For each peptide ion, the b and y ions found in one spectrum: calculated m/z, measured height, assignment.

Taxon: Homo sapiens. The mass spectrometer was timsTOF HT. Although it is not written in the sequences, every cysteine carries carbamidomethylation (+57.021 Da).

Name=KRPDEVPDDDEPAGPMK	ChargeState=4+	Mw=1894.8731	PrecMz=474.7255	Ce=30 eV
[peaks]
285.203/795 <b2>
300.662/747 <y6++>
432.228/959 <y4>
497.283/519 <b4>
503.265/999 <y5>
600.317/677 <y6>
626.326/527 <b5>
725.394/417 <b6>
1052.501/260 <b9>
1167.528/362 <b10>
$$$$

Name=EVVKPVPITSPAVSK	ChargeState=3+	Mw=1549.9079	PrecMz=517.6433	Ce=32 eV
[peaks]
229.118/657 <b2>
333.213/999 <y3>
450.263/990 <y9++>
456.282/720 <b4>
501.303/621 <y5>
553.334/684 <b5>
588.335/756 <y6>
652.403/963 <b6>
689.383/549 <y7>
749.456/261 <b7>
802.467/513 <y8>
899.520/585 <y9>
$$$$

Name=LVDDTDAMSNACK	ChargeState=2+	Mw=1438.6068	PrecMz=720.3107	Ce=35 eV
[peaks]
443.214/453 <b4>
492.223/476 <y4>
579.255/585 <y5>
659.288/211 <b6>
710.296/999 <y6>
730.325/507 <b7>
896.360/289 <y8>
997.408/890 <y9>
1062.441/648 <b10>
1112.435/656 <y10>
1227.462/500 <y11>
$$$$

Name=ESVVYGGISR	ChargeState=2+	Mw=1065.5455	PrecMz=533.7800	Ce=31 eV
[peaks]
262.151/489 <y2>
316.150/346 <b3>
415.219/229 <b4>
489.278/661 <y5>
652.341/999 <y6>
751.410/333 <y7>
850.478/95 <y8>
937.510/234 <y9>
$$$$

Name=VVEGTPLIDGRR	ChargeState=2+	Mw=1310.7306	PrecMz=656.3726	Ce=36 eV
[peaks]
388.242/898 <y3>
486.256/440 <b5>
809.477/385 <b8>
826.489/752 <y7>
1137.626/999 <b11>
$$$$

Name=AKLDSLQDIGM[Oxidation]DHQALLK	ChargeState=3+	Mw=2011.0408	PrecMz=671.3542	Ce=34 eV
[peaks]
428.250/259 <b4>
436.230/999 <b8++>
444.318/488 <y4>
515.282/394 <b5>
571.305/905 <y10++>
572.377/353 <y5>
628.819/529 <y11++>
692.848/441 <y12++>
709.436/658 <y6>
749.390/388 <y13++>
792.906/217 <y14++>
820.391/688 <b15++>
824.462/194 <y7>
850.420/259 <y15++>
871.452/394 <b8>
876.933/217 <b16++>
906.962/588 <y16++>
933.475/359 <b17++>
1028.519/353 <y9>
$$$$

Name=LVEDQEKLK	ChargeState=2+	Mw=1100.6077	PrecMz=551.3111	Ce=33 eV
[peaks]
388.292/477 <y3>
517.334/999 <y4>
585.288/300 <b5>
645.393/274 <y5>
760.420/438 <y6>
889.463/242 <y7>
988.531/620 <y8>
$$$$

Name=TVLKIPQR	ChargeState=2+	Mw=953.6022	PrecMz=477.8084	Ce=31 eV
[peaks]
201.123/319 <b2>
303.178/338 <y2>
400.230/999 <y3>
513.314/138 <y4>
555.386/323 <b5>
641.409/296 <y5>
754.493/557 <y6>
853.562/288 <y7>
$$$$

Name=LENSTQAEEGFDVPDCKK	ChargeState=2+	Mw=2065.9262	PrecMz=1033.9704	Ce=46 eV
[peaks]
435.238/658 <y3>
647.318/873 <y5>
673.315/873 <b6>
744.352/341 <b7>
746.387/999 <y6>
1065.503/632 <y9>
$$$$

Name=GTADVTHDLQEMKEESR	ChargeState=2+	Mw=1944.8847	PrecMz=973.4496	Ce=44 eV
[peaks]
345.140/907 <b4>
391.194/785 <y3>
444.209/632 <b5>
520.236/999 <y4>
779.372/560 <y6>
1149.557/275 <y9>
$$$$

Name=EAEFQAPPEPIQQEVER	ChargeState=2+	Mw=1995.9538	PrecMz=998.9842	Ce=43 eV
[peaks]
304.162/940 <y2>
605.257/918 <b5>
660.331/478 <y5>
676.294/999 <b6>
773.346/242 <b7>
788.390/874 <y6>
999.442/668 <b9>
1321.675/845 <y11>
1392.712/492 <y12>
$$$$

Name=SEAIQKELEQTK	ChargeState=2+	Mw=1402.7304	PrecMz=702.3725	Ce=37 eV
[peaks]
248.160/333 <y2>
288.119/598 <b3>
376.219/999 <y3>
401.203/518 <b4>
529.262/389 <b5>
747.388/413 <y6>
786.399/555 <b7>
875.483/475 <y7>
899.483/438 <b8>
1003.542/974 <y8>
1028.526/204 <b9>
1116.626/389 <y9>
$$$$